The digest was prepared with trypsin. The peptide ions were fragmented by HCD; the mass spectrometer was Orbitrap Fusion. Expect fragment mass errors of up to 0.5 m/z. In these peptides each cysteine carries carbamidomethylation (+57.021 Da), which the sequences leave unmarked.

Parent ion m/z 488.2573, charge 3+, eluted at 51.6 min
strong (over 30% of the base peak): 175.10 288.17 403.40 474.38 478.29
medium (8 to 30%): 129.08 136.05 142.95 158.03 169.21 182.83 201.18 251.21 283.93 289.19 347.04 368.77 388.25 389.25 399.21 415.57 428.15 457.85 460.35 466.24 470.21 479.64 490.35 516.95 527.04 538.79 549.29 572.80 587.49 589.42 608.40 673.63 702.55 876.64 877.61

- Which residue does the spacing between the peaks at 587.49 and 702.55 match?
  The separation is 115.06, consistent with aspartate (D) at residue mass 115.03.

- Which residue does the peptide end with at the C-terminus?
  Arginine (R).

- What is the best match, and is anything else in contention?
  KYSVPADDLADLR (confidence 99%)

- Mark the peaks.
  136.05 = Y immonium | 175.10 = y1 | 288.17 = y2 | 403.40 = y3 | 460.35 = b4-H2O | 474.38 = y4 | 478.29 = b4 | 587.49 = y5 | 702.55 = y6 | 876.64 = b8

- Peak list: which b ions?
  b4 and b8.

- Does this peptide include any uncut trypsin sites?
  The enzyme failed to cut after K1, giving a count of 1.

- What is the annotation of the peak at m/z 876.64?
  The m/z 876.64 peak is b8, meaning the first 8 residues (KYSVPADD), charge 1+.